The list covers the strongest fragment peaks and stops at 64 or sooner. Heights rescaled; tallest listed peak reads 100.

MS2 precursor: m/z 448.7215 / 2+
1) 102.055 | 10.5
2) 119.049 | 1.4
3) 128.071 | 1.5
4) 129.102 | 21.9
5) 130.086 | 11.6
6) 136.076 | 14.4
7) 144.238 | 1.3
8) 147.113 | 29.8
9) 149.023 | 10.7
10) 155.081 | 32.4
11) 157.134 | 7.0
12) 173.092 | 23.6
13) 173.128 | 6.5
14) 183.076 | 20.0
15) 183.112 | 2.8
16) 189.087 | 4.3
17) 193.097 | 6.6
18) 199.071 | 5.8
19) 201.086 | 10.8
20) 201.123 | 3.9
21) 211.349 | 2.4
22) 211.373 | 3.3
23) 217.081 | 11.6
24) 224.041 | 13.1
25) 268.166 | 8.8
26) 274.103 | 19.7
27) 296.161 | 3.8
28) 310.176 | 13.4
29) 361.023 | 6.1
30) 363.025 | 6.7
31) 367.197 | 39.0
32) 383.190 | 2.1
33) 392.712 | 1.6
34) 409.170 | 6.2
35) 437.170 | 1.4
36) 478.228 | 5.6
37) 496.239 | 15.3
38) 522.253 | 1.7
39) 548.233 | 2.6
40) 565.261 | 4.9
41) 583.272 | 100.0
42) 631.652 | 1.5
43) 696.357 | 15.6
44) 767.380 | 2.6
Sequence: EAISEGYK
P(correct): 99%
Molecular formula: C39H61N9O15; Precursor error: -0.3 ppm; Protein match: Aspartokinase 1 (dapG, Q04795); Organism: Bacillus subtilis
Annotated peaks: 147.11 y1 +K, 310.18 y2 +Y, 367.20 y3 +G, 496.24 y4 +E, 583.27 y5 +S, 696.36 y6 +I, 201.09 b2 +EA, 129.10 y1-H2O, 130.09 y1-NH3, 478.23 y4-H2O, 565.26 y5-H2O, 183.08 b2-H2O, 296.16 b3-H2O, 383.19 b4-H2O, 102.06 a1, 173.09 a2, 173.13 int. IS-CO, 183.11 int. IS-H2O, 189.09 int. SE-CO, 199.07 int. SE-H2O, 201.12 int. IS, 217.08 int. SE, 274.10 int. SEG, 437.17 int. SEGY, 136.08 Imm-Y

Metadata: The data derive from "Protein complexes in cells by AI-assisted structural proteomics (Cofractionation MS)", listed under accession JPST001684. Biological source: Bacillus subtilis subsp. subtilis str. 168. The sample: strain: 168. Digestion enzyme: trypsin. MS instrument: Q Exactive.